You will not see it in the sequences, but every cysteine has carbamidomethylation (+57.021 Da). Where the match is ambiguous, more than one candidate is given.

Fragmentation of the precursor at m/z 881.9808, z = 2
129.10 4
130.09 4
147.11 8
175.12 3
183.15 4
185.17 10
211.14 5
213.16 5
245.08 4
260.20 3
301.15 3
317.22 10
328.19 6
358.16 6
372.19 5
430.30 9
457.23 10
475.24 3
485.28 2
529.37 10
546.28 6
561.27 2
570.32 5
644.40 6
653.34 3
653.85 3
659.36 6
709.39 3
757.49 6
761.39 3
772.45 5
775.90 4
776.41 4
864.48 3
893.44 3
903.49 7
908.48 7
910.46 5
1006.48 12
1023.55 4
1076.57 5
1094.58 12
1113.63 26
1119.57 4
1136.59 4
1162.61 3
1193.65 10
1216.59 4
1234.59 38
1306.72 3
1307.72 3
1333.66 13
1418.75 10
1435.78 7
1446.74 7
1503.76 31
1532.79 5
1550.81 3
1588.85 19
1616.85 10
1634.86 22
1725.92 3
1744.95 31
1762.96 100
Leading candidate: LVDELVALDIDVLGIK and a calcium ion in place of two protons (+37.947 Da), position not fixed by the fragments
Probability correct: 90%
Next best: none close
Observed mass: 1761.947 Da
Ions assigned: y1 (147.11) | y2 (260.20) | y3 (317.22) | y4 (430.30) | y5 (529.37) | y6 (644.40) | y7 (757.49) | y8 (910.46) | y9 (1023.55) | y10 (1094.58) | y11 (1193.65) | y13 (1435.78) | y14 (1550.81) | y14^2+ (775.90) | b2 (213.16) | b3 (328.19) | b4 (457.23) | b5 (570.32) | b9 (1006.48) | b10 (1119.57) | b11 (1234.59) | b12 (1333.66) | b13 (1446.74) | b14 (1503.76) | b15 (1616.85) | y1-18 (129.10) | y1-17 (130.09) | y8-17 (893.44) | y10-18 (1076.57) | y13-17 (1418.75) | y13-18^2+ (709.39) | y14-18 (1532.79) | b11-18 (1216.59) | a2 (185.17) | a15 (1588.85) | p (1762.96) | internal-DE (245.08) | internal-DEL (358.16)

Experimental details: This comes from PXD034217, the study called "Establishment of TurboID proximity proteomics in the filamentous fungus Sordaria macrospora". Sample organism: Sordaria macrospora. Proteins were proteolysed with trypsin. Instrument of acquisition: Q Exactive HF. These are deconvoluted peaks, so an ion of higher charge, the precursor included, can appear at its 1+ m/z.